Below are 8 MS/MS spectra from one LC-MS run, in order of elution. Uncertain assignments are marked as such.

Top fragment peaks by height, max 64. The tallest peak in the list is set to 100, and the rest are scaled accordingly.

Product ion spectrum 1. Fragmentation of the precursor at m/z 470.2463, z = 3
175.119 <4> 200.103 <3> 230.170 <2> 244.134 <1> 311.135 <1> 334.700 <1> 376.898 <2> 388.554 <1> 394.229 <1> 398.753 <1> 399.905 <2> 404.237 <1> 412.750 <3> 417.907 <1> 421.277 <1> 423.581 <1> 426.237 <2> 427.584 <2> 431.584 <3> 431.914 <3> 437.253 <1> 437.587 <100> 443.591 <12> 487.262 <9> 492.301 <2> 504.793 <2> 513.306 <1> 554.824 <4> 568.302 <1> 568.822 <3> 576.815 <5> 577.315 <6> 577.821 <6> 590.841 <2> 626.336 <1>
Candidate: [Acetyl]-AS[Phospho]QK[TMT6plex]RPSQR - very high, 99%
Calculated monoisotopic mass: 1407.7187 Da
Bonds covered: 3 of 8
Residues the ladder does not order: A1-S2, Q3-R5, P6-Q8
Annotated peaks: {"prec-98^3": 437.587, "y4": 487.262, "y1": 175.119, "b8-98^2": 568.822, "b5-98^2": 412.750, "y6-17^2": 492.301, "intact tag": 230.170, "y7^3": 376.898, "b7-98^2": 504.793, "b4-98^2": 334.700, "y5-17": 626.336, "b3-98": 311.135, "y4^2": 244.134}

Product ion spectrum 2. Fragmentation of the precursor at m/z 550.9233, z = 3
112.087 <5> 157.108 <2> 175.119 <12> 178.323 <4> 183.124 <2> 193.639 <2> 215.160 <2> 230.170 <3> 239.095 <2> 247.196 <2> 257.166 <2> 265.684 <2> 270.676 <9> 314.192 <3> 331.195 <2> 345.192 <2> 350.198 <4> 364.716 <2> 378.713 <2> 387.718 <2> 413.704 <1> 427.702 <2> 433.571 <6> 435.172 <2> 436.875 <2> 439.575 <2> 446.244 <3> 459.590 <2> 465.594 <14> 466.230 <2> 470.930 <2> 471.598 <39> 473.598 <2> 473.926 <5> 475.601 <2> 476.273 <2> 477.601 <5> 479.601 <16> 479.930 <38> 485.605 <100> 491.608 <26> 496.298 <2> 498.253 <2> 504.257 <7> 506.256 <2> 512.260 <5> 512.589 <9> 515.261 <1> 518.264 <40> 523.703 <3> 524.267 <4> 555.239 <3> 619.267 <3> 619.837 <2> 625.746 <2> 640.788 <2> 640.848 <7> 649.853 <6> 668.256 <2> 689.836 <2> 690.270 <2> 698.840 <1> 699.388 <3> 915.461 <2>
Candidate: [TMT6plex]-RAT[Phospho]SEGES[Phospho]LRR - high, 95%
Calculated monoisotopic mass: 1649.7491 Da
Bonds covered: 3 of 10
Residues the ladder does not order: A2-E5, G6-R10
Annotated peaks: {"prec-98^3": 518.264, "y1": 175.119, "b3-98^2": 270.676, "imm R-17": 112.087, "y6-98^2": 350.198, "intact tag": 230.170, "y2-17": 314.192, "y6-98": 699.388, "b8-98^2": 555.239, "y4-98^2": 257.166, "b5^2": 427.702, "y8-98": 915.461, "b10-98^2": 689.836, "y1-18": 157.108, "b5-98^2": 378.713, "b1^2": 193.639}

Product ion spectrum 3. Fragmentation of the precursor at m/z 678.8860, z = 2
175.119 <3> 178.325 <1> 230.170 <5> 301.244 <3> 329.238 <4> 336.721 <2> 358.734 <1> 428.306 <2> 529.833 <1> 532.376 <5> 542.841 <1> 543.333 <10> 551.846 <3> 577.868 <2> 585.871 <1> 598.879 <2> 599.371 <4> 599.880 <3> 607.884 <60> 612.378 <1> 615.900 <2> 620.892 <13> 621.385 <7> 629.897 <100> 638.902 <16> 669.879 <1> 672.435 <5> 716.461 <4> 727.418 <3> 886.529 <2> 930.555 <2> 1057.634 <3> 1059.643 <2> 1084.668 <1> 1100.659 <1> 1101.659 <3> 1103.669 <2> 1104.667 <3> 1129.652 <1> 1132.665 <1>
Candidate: [TMT6plex]-VVDT[Phospho]TK[TMT6plex]R - low, 55%; [TMT6plex]-VVDTT[Phospho]K[TMT6plex]R - low, 40%
Annotated peaks (top candidate): {"prec-98^2": 629.897, "b3": 543.333, "intact tag": 230.170, "y2": 532.376, "b1": 329.238, "y4-98": 716.461, "b5-98": 727.418, "y1": 175.119, "a1": 301.244, "y6-98": 930.555, "b2": 428.306, "b6-98": 1084.668, "prec-18^2": 669.879, "b6-98^2": 542.841, "y4-98^2": 358.734}

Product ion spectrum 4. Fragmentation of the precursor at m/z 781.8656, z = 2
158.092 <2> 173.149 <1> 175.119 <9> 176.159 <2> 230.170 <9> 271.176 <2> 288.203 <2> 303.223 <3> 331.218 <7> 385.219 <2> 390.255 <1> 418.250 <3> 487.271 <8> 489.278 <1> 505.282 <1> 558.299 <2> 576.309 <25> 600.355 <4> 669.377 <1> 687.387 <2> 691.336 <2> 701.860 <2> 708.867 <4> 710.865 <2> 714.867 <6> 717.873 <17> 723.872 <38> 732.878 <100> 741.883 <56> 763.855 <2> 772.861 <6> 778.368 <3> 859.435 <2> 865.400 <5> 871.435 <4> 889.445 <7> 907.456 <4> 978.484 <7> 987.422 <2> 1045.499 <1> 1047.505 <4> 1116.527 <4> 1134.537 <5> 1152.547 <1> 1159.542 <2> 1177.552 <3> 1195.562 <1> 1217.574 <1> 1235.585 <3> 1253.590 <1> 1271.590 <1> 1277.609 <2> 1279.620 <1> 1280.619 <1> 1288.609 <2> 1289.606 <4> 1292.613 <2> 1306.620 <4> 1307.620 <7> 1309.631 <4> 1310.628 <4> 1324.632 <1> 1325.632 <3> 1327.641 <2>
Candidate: [TMT6plex]-TSS[Phospho]LSSDSSNLR - very high, 98%
Calculated monoisotopic mass: 1561.7188 Da
Bonds covered: 10 of 11
Residues the ladder does not order: S9-N10
Annotated peaks: {"prec-98^2": 732.878, "y5": 576.309, "y1": 175.119, "intact tag": 230.170, "b3-98": 487.271, "b7-98": 889.445, "y9": 978.484, "b1": 331.218, "prec-18^2": 772.861, "y8": 865.400, "y11-98": 1134.537, "y10-98": 1047.505, "b4-98": 600.355, "b2": 418.250, "a1": 303.223, "y7": 778.368, "b10-98": 1177.552, "y2-17": 271.176, "y2": 288.203, "b5-98": 687.387, "y6": 691.336, "y3-17": 385.219, "y5-18": 558.299, "y1-17": 158.092, "b7": 987.422, "a2": 390.255, "y4": 489.278}

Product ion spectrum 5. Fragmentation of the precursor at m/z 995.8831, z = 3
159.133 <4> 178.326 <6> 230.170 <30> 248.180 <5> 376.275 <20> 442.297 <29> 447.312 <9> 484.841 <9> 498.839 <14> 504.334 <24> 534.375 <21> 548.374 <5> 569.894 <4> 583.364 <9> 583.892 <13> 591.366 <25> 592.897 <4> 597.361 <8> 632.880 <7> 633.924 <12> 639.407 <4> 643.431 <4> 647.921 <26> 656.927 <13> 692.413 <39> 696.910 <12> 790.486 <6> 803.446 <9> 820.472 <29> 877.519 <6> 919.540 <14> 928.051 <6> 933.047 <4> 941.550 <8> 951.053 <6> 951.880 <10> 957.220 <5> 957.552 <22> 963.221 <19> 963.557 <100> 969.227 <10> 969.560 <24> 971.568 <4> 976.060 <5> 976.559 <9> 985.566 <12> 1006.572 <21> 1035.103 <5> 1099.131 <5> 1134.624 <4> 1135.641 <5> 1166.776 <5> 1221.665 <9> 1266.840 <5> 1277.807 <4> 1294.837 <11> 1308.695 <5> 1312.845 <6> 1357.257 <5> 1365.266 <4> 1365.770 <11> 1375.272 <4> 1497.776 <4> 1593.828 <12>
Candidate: [TMT6plex]-K[TMT6plex]RAS[Phospho]LVAQPSTSSQSVQTSGAK[TMT6plex] - very high, 99%
Calculated monoisotopic mass: 2984.6264 Da
Bonds covered: 14 of 21
Residues the ladder does not order: K1-V6, P9-T11
Annotated peaks: {"b4-18": 963.557, "y5": 692.413, "intact tag": 230.170, "b4-98^2": 442.297, "y6": 820.472, "b8-98^2": 647.921, "y4": 591.366, "y3": 504.334, "y8": 1006.572, "y1": 376.275, "prec-98^3": 963.221, "b5-98^2": 498.839, "y7": 919.540, "b7-98^2": 583.892, "y14": 1593.828, "b8^2": 696.910, "b8-98": 1294.837, "y10": 1221.665, "y2": 447.312, "y6-17": 803.446, "b14-98^2": 941.550, "b6^2": 597.361, "b7^2": 632.880, "b11-98^2": 790.486, "b13-98^2": 877.519, "y11": 1308.695, "b6-98^2": 548.374, "b7-98": 1166.776, "y9": 1134.624}

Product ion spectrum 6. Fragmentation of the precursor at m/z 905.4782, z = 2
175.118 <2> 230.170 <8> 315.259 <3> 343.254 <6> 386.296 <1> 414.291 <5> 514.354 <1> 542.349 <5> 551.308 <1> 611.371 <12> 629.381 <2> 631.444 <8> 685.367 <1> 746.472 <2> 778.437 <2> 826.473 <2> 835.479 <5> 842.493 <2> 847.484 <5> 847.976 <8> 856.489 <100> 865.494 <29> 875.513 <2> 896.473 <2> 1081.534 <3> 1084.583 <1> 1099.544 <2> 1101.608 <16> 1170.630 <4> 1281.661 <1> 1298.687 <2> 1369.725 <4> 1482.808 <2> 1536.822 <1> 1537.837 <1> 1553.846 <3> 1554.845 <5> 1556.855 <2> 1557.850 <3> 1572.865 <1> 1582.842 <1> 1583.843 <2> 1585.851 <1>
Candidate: [TMT6plex]-LAQS[Phospho]PEEDK[TMT6plex]VR - very high, 99%
Calculated monoisotopic mass: 1808.9439 Da
Bonds covered: 8 of 10
Residues the ladder does not order: P5-E6, K9-V10
Annotated peaks: {"prec-98^2": 856.489, "y7": 1101.608, "b4-98": 611.371, "intact tag": 230.170, "y3": 631.444, "b1": 343.254, "b2": 414.291, "b3": 542.349, "y10-98": 1369.725, "y8-98": 1170.630, "a1": 315.259, "b8-98": 1081.534, "y4": 746.472, "y9-98": 1298.687, "y5": 875.513, "y1": 175.118, "prec-18^2": 896.473, "y10-98^2": 685.367, "y7^2": 551.308, "a3": 514.354, "y7-17": 1084.583, "a2": 386.296}

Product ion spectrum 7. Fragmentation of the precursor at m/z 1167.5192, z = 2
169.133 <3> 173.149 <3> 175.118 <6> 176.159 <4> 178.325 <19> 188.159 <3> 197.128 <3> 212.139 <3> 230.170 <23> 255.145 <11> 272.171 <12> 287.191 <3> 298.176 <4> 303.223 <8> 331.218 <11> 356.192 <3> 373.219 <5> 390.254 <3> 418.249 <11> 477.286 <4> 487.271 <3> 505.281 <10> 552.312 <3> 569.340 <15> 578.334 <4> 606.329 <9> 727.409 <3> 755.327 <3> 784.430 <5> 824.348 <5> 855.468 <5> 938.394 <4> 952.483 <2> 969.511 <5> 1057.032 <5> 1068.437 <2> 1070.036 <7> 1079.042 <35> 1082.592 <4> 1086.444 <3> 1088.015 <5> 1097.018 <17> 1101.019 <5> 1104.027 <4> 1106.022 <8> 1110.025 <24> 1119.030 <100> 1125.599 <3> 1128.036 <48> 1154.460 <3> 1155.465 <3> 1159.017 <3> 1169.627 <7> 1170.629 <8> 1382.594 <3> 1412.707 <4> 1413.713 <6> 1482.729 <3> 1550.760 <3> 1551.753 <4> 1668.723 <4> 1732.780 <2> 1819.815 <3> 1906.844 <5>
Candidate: [TMT6plex]-TSSTC[Methylthio]S[Phospho]NESLNAGGTPVTPR - very high, 98%
Calculated monoisotopic mass: 2333.0232 Da
Bonds covered: 16 of 19
Residues the ladder does not order: N7-E8, G14-T15, P16-V17
Annotated peaks: {"intact tag": 230.170, "y5": 569.340, "y2": 272.171, "b1": 331.218, "y2-17": 255.145, "b2": 418.249, "b3": 505.281, "b4": 606.329, "y12 iso1": 1170.629, "a1": 303.223, "y12": 1169.627, "y1": 175.118, "y14 iso1": 1413.713, "y8": 784.430, "y10": 969.511, "y9": 855.468, "y3": 373.219, "b6-98": 824.348, "internal TPV": 298.176, "a4": 578.334, "y11": 1082.592, "a3": 477.286, "b7-98": 938.394, "y14": 1412.707, "a2": 390.254, "y3-17": 356.192, "b5": 755.327, "b3-18": 487.271, "y5-17": 552.312, "b9-98 iso1": 1155.465, "y7": 727.409, "b9-98": 1154.460, "y10-17": 952.483}

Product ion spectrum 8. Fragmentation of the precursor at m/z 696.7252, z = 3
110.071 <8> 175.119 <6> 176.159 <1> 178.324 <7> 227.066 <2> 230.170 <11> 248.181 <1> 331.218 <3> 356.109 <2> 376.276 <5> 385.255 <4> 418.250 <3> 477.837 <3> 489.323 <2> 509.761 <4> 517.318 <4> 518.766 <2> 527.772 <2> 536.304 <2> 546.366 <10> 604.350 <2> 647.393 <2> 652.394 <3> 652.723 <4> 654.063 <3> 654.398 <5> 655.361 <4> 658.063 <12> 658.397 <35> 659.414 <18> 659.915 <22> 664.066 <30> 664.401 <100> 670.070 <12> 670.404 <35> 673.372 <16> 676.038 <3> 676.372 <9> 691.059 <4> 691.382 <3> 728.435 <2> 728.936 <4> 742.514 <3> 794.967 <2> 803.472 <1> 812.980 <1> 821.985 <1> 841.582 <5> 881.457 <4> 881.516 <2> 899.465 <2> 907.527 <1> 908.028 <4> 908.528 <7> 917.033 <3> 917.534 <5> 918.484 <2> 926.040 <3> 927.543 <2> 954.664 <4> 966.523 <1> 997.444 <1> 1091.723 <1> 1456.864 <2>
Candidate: [TMT6plex]-TSVSS[Phospho]PEHLVK[TMT6plex]PLR - very high, 99%
Calculated monoisotopic mass: 2087.1546 Da
Bonds covered: 11 of 13
Residues the ladder does not order: P6-E7, P12-L13
Annotated peaks: {"prec-98^3": 664.066, "y9^2 iso1": 659.915, "y9^2": 659.414, "b5-98": 673.372, "intact tag": 230.170, "y7^2": 546.366, "imm H": 110.071, "y1": 175.119, "y5": 841.582, "b3": 517.318, "y6": 954.664, "y3": 385.255, "y6^2": 477.837, "b1": 331.218, "y4": 742.514, "b2": 418.250, "a3": 489.323, "b7-98": 899.465, "b4": 604.350, "b8-98^2": 518.766, "b11-98^2": 803.472, "y7": 1091.723, "b7": 997.444}

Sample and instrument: Sample organism: Mus musculus. The study asks how the natural compound Corylin delays aging in mice, using proteome, phosphoproteome and lysine acetylome profiling of quadriceps, kidney and liver from male and female mice. Young, aged, and aged Corylin-treated mice are compared, with samples multiplexed by TMT 10-plex labeling alongside a pooled reference channel. These runs are the phosphoproteome part. Conditions of this sample: strain: C57BL/6J; material: quadriceps muscle; extract: TiO2 phosphopeptide enrichment (acetyl-lysine flow-through); sex: female; mixed groups: young, aged, aged + Corylin, pooled reference. Digestion protease: trypsin. Source instrument: Orbitrap Fusion Lumos.